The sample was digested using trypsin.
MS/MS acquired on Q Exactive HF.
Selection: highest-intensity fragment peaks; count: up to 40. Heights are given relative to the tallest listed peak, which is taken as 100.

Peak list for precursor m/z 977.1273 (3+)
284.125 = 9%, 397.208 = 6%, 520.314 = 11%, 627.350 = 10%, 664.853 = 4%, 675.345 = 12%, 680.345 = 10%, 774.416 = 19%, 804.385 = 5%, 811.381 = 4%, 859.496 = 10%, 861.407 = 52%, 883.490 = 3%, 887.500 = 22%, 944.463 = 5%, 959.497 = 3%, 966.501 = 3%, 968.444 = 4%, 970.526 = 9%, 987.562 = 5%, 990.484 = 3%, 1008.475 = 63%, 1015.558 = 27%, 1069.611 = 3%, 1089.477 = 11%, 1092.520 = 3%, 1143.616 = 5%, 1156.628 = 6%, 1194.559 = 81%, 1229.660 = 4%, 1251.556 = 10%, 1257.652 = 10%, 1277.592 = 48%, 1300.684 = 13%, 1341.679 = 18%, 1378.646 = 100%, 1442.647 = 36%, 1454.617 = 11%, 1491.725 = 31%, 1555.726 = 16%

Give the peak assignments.
- y4, 520.314
- b5, 627.350
- b11²⁺, 664.853
- y5, 680.345
- b6, 774.416
- y6, 811.381
- b7, 887.500
- a8, 987.562
- b8, 1015.558
- y8, 1089.477
- b9, 1143.616
- a10, 1229.660
- b10, 1257.652

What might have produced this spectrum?
IIREDFLQQNAFSDYDYMC[+57.0215]PLYK - 0.99
Likely also present: GPELLTM[+15.9949]WFGESEANVR, 2+, precursor 976.47. Ions: b3 284.125, b4 397.208, y6 675.345, y7 804.385, y8 861.407, y9 1008.475, y10 1194.559, b11 1277.592, y12 1442.647, y13 1555.726